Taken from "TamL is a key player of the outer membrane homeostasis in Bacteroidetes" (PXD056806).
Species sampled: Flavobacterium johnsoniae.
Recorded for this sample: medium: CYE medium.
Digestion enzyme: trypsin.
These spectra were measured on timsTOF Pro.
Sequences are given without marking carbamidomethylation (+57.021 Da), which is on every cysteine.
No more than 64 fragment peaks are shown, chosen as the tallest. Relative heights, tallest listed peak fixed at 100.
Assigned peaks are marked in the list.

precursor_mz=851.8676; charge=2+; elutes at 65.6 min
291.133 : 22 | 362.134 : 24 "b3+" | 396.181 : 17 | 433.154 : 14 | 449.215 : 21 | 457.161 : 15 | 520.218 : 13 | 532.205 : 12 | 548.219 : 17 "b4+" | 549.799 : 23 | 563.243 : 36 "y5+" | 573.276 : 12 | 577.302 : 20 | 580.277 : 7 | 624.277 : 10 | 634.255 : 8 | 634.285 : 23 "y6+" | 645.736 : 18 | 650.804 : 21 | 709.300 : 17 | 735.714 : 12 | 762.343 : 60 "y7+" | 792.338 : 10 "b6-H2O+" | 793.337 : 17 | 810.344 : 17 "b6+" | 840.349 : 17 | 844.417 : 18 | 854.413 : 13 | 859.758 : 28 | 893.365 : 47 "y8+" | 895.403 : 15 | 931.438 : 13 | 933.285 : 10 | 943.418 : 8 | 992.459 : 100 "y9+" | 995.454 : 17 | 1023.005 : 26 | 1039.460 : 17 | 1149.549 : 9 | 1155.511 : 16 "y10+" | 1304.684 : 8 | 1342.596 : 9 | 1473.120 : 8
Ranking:
- TEMWYVMQADADSR (99%)
Theoretical neutral mass: 1701.7127 Da
Precursor error: +4.7 ppm
Share of listed intensity explained: 41%
Backbone bonds with an ion: 7 of 13
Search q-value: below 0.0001
Residues whose order the peaks leave open: T1-M3, D10-R14